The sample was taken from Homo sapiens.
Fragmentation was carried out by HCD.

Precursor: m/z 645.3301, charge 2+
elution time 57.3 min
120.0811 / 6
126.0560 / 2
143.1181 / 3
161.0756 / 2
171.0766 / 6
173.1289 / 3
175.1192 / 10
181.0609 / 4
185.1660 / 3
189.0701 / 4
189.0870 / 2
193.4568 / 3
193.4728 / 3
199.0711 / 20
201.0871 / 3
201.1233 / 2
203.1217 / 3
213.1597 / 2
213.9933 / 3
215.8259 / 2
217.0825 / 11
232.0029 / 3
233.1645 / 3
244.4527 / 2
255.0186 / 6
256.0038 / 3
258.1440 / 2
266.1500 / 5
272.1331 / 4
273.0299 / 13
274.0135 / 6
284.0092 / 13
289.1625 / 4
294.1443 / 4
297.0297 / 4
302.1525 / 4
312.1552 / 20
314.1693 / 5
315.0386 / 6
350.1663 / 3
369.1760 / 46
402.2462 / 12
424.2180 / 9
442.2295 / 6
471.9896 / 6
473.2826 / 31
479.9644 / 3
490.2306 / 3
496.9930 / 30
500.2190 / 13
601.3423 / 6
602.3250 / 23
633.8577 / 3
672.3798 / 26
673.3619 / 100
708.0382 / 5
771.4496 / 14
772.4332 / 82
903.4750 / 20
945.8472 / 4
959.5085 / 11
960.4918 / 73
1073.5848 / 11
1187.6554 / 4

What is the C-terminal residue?
Arginine, i.e. R.

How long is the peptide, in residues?
It has 12 residues.

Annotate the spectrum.
161.0756 (internal GM-28), 173.1289 (internal SL-28), 175.1192 (y1), 189.0701 (internal GM), 189.0870 (a2), 199.0711 (b2-18), 201.0871 (internal AQ(deam)), 201.1233 (internal SL), 217.0825 (b2), 258.1440 (internal SLG), 272.1331 (y2-17), 289.1625 (y2), 302.1525 (internal LGM), 312.1552 (b3-18), 314.1693 (internal Q(deam)AL), 369.1760 (b4-18), 402.2462 (y3), 473.2826 (y4), 500.2190 (b5-18), 602.3250 (y5), 673.3619 (y6), 772.4332 (y7), 903.4750 (y8), 960.4918 (y9), 1073.5848 (y10)

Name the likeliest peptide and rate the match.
{"ESLGMVAQ(deam)ALNR": "secure, 99%"}

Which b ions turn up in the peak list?
b2.